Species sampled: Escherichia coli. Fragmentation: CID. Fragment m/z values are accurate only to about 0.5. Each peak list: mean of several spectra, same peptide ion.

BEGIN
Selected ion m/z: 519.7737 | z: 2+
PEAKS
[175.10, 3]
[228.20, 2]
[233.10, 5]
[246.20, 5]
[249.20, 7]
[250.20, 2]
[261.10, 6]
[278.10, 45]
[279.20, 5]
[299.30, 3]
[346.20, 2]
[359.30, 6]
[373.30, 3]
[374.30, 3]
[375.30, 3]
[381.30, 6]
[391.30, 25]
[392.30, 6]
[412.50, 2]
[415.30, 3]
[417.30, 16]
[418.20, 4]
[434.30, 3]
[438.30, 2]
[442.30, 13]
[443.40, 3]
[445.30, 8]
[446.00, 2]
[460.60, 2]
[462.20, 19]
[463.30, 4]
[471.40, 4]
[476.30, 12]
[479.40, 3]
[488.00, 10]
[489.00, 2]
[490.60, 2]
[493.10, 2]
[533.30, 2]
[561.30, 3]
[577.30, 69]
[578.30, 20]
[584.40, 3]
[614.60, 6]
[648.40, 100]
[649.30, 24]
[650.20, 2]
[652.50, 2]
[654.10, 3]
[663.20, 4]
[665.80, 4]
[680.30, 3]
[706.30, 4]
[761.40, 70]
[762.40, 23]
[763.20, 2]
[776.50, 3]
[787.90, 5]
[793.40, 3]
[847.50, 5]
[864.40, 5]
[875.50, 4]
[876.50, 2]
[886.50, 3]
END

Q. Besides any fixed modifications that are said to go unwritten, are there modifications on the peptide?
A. Yes, report oxidation on M6.

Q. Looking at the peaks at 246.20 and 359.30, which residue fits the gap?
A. Spacing 113.10 -> leucine or isoleucine (L/I), residue mass 113.08.

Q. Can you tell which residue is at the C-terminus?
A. Arginine (R).

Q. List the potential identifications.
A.
* YNLAAM[Oxidation]IAR (confidence 0.99)

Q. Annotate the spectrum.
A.
175.10,y1
246.20,y2
359.30,y3
577.30,y5
648.40,y6
761.40,y7
875.50,y8
278.10,b2
391.30,b3
462.20,b4
533.30,b5
680.30,b6
793.40,b7
864.40,b8
228.20,y2-H2O
261.10,b2-NH3
373.30,b3-H2O
445.30,b4-NH3
663.20,b6-NH3
847.50,b8-NH3
434.30,a4
392.30,b3 isotope
463.30,b4 isotope
578.30,y5 isotope
649.30,y6 isotope
762.40,y7 isotope
876.50,y8 isotope

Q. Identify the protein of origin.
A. UTP--glucose-1-phosphate uridylyltransferase (galF, P0AAB6), residues 145 to 153.

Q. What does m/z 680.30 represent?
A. What appears at m/z 680.30 is b6, namely the first 6 residues (YNLAAM), charge 1+.